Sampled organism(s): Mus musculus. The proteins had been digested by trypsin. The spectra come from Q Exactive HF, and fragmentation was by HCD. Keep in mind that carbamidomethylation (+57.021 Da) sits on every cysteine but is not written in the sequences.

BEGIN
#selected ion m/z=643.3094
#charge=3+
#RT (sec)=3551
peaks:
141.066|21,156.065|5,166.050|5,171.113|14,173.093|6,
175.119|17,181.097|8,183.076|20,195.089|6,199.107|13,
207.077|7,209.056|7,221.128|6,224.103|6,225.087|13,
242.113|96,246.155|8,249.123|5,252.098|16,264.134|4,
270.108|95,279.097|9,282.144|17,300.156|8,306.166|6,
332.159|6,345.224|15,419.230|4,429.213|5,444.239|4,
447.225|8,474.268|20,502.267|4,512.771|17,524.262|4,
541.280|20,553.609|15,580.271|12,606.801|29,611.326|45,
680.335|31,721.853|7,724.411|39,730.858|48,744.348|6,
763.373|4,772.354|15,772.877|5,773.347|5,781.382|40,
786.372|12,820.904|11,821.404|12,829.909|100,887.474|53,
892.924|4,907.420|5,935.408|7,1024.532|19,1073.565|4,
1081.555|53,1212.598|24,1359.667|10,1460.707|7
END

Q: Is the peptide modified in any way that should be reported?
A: Yes, it has an acetaldehyde adduct on the N-terminus.

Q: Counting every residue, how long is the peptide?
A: It has 16 residues.

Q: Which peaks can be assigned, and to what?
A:
| m/z | ion |
|---|---|
| 829.909 | y_14^2 |
| 242.113 | a_2 |
| 270.108 | b_2 |
| 1081.555 | y_9 |
| 887.474 | y_7 |
| 730.858 | y_12^2 |
| 611.326 | y_5 |
| 781.382 | y_13^2 |
| 724.411 | y_6 |
| 680.335 | y_11^2 |
| 606.801 | y_10^2 |
| 1212.598 | y_10 |
| 541.280 | y_9^2 |
| 474.268 | y_4 |
| 1024.532 | y_8 |
| 512.771 | y_8^2 |
| 282.144 | int PTT-H2O |
| 175.119 | y_1 |
| 252.098 | b_2-H2O |
| 345.224 | y_3 |
| 553.609 | y_14^3 |
| 171.113 | int VA |
| 199.107 | int PT |
| 821.404 | y_14-H2O^2 13C |
| 820.904 | y_14-H2O^2 |
| 1359.667 | y_11 |
| 246.155 | y_2 |
| 181.097 | int PT-H2O |
| 447.225 | int PTTF |
| 300.156 | int PTT |
| 721.853 | y_12-H2O^2 |
| 1460.707 | y_12 |
| 195.089 | int GH |
| 221.128 | int TF-CO |
| 306.166 | y_5^2 |
| 156.065 | b_1 |
| 249.123 | int TF |
| 444.239 | y_7^2 |

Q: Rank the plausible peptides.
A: [+26.0157]-ENPTTFMGHYLHEVAR [very likely]